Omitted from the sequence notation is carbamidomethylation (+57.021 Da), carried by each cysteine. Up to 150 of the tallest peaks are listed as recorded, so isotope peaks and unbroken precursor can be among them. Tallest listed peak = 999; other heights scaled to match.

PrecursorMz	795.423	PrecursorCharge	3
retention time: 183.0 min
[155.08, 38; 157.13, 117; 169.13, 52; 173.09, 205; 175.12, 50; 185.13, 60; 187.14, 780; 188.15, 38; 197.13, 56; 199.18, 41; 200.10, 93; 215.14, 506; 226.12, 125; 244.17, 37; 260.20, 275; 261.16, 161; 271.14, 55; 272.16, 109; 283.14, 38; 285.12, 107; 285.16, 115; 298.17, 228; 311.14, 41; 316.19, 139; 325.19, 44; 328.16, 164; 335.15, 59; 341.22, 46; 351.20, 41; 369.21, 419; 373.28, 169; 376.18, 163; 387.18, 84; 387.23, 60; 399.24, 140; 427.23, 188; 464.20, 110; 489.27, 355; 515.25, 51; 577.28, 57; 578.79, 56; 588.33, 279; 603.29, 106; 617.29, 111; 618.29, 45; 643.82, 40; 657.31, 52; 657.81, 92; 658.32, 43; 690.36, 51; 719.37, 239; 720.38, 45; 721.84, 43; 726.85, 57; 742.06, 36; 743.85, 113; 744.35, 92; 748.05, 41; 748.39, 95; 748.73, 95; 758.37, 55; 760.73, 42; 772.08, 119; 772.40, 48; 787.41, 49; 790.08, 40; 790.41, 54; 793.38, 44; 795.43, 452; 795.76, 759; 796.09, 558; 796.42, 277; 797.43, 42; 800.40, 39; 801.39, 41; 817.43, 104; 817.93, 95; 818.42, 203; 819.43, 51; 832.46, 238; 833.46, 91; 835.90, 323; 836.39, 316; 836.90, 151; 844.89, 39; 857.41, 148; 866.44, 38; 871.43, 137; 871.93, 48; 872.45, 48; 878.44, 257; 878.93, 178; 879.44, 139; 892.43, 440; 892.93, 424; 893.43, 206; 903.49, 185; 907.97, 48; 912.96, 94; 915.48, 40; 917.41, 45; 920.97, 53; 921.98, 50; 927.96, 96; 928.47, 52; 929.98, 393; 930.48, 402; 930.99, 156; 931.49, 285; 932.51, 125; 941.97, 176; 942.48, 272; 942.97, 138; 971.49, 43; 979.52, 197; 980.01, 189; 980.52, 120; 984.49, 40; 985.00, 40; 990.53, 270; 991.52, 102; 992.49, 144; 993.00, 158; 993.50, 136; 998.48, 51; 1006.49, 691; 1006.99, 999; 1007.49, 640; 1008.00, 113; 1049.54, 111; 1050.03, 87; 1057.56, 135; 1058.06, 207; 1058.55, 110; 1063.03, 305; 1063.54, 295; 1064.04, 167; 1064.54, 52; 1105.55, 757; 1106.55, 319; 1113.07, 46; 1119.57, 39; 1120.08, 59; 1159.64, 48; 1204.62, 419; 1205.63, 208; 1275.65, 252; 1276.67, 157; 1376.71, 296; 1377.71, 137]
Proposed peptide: none found
Precursor neutral mass: 2383.247 Da

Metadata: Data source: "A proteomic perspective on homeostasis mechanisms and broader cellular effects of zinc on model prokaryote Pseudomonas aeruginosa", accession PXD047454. Organism(s): Pseudomonas aeruginosa PAO1. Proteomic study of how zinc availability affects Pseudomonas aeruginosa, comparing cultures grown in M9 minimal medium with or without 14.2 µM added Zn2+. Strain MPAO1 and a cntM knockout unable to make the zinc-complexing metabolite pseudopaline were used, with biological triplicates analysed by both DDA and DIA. Proteins were proteolysed with trypsin. Mass spectrometer used: Q Exactive.